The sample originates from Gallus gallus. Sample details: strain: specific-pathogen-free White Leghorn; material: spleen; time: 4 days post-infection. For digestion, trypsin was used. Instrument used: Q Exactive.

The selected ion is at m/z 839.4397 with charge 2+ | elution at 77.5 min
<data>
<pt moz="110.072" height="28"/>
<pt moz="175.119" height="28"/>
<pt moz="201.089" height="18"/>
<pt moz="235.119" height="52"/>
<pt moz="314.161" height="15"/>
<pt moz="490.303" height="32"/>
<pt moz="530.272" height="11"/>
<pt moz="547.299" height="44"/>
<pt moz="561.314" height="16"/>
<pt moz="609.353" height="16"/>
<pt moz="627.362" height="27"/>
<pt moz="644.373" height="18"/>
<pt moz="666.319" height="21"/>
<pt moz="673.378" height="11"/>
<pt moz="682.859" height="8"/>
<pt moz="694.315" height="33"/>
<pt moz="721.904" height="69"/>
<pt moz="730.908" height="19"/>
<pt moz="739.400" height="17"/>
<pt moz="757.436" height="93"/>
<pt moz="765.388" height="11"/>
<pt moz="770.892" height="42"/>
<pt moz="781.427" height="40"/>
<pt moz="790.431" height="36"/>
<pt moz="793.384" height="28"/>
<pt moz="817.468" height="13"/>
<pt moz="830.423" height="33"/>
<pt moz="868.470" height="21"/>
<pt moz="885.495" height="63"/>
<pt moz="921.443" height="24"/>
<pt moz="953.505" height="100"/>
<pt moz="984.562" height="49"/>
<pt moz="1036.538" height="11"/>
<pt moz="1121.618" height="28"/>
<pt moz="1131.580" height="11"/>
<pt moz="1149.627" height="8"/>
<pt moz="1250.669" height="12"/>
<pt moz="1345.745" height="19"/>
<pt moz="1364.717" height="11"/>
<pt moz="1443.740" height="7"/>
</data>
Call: AELNEHVQPLPFQR (0.99)
PTMs: none | Precursor mass error: +0.8 ppm | Matched intensity: 50% | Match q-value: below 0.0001 | Precursor neutral mass: 1676.865 Da
Identified fragments:
imm(H)	110.07
y1	175.12
b2	201.09
y4-NH3	530.27
y4	547.30
y9++	561.31
a6	666.32
y11++	682.86
b6	694.32
y12++	739.40
y6	757.44
a7	765.39
b7	793.38
y7-NH3	868.47
y7	885.50
b8	921.44
y8	984.56
y9	1121.62
b10	1131.58
y10	1250.67
y11	1364.72